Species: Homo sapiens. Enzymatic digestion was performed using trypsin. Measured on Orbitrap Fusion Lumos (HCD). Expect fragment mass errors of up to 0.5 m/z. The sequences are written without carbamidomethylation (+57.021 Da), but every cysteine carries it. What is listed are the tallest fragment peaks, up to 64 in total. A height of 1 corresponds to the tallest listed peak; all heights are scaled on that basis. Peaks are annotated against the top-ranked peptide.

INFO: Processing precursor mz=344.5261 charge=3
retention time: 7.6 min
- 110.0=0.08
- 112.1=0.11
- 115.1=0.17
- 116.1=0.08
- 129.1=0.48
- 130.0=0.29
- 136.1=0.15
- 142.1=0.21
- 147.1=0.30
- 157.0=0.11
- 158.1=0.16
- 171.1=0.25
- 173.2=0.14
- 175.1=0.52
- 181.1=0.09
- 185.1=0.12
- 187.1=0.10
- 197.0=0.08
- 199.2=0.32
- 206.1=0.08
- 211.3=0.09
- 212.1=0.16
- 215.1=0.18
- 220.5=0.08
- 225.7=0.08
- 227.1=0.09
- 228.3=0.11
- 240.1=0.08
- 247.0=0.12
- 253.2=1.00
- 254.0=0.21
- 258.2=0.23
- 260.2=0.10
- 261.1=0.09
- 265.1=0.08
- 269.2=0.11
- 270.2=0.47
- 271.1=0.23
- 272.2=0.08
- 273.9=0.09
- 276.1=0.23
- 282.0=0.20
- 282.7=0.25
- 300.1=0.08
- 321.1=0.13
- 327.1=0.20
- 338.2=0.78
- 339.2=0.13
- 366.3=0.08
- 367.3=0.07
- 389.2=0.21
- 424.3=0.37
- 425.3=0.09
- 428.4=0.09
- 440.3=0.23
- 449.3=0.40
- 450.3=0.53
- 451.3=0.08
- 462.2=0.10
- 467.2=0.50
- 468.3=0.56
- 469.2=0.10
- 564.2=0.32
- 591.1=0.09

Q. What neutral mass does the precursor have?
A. 1030.556 Da, where the mass equals 3 times (m/z − 1.00728).

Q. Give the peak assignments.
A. 175.1 y(1)+, 338.2 y(2)+, 467.2 y(3)+, 564.2 y(4)+, 282.7 y(4)++, 270.2 b(2)+, 468.3 b(4)+, 157.0 y(1)-H2O+, 158.1 y(1)-NH3+, 321.1 y(2)-NH3+, 253.2 b(2)-NH3+, 136.1 Imm-Y, 469.2 b(4)+ 13C

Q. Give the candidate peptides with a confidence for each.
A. LRPTPEYR
Reliability: 99%

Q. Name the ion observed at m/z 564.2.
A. Identity of m/z 564.2: y(4)+ - the last 4 residues (PEYR), charge 1+.